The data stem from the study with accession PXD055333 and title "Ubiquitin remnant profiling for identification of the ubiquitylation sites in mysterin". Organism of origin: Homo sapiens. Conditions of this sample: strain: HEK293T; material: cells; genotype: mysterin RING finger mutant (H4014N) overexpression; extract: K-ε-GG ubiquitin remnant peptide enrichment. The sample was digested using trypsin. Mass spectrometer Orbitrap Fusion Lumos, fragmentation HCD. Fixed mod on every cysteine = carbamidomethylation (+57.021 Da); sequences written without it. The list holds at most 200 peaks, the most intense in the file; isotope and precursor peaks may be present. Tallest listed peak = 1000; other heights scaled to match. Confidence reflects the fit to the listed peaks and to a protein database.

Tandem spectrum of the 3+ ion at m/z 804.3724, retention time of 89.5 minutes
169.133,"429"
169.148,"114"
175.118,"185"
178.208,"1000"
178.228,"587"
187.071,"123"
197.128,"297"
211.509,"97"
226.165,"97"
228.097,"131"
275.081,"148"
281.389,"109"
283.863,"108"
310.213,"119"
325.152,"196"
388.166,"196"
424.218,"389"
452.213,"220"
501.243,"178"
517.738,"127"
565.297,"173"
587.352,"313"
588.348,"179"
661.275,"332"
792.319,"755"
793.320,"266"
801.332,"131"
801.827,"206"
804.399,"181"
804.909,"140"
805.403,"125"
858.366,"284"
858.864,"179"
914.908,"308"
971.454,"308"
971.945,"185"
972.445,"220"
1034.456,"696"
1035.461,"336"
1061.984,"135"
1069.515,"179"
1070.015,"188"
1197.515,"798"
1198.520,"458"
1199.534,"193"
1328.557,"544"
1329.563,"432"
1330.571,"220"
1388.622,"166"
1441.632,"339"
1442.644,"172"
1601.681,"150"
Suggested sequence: EGSPVLLNCLMYK(gg)MCYYR, probability 99%
Share of listed intensity explained: 68%
Cleavages seen: 14 of 17
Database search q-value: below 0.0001
Organism: Homo sapiens
Neutral mass: 2410.095 Da
Ions assigned: 175.118 = y1 | 501.243 = y3 | 661.275 = y4 | 792.319 = y5 | 1034.456 = y6 | 517.738 = y6^2 | 1197.515 = y7 | 1328.557 = y8 | 1441.632 = y9 | 1601.681 = y10 | 801.332 = y10^2 | 858.366 = y11^2 | 914.908 = y12^2 | 971.454 = y13^2 | 1069.515 = y15^2 | 187.071 = b2 | 452.213 = b5-H2O | 565.297 = b6-H2O | 169.133 = PV-CO internal | 197.128 = PV internal | 275.081 = NC internal | 310.213 = PVL internal | 388.166 = LNC internal | 793.320 = y5 iso1 | 801.827 = y10^2 iso1 | 858.864 = y11^2 iso1 | 1035.461 = y6 iso1 | 1070.015 = y15^2 iso1 | 1198.520 = y7 iso1 | 1199.534 = y7 iso2 | 1329.563 = y8 iso1 | 1330.571 = y8 iso2 | 1442.644 = y9 iso1